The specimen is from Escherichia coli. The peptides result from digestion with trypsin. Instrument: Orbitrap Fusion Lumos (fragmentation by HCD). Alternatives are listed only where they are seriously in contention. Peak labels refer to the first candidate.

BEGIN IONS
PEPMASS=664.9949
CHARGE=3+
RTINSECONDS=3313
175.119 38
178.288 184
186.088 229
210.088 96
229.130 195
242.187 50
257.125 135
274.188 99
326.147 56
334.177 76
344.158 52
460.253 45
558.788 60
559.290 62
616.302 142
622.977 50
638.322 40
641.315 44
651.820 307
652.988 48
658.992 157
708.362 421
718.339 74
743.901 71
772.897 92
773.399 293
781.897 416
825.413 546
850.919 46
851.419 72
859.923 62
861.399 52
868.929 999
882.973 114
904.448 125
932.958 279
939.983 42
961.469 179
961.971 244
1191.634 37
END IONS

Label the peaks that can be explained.
y1+ at 175.119, b3+ at 186.088, a4+ at 229.130, b4+ at 257.125, y2+ at 274.188, b5-H2O+ at 326.147, b5+ at 344.158, y4+ at 460.253, y9++ at 558.788, y9++ M+1 at 559.290, y10++ at 616.302, b13++ at 638.322, y18+++ at 641.315, y11++ at 651.820, precursor-H2O+++ at 658.992, y12++ at 708.362, y6+ at 718.339, y13-H2O++ at 772.897, y13++ at 781.897, y14++ at 825.413, y15-H2O++ at 859.923, y7+ at 861.399, y15++ at 868.929, y16++ at 904.448, y17++ at 932.958, y18++ at 961.469, y18++ M+1 at 961.971

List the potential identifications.
AGGASSFLADRVE[+14.0157]EEGEVR
Confidence: 85%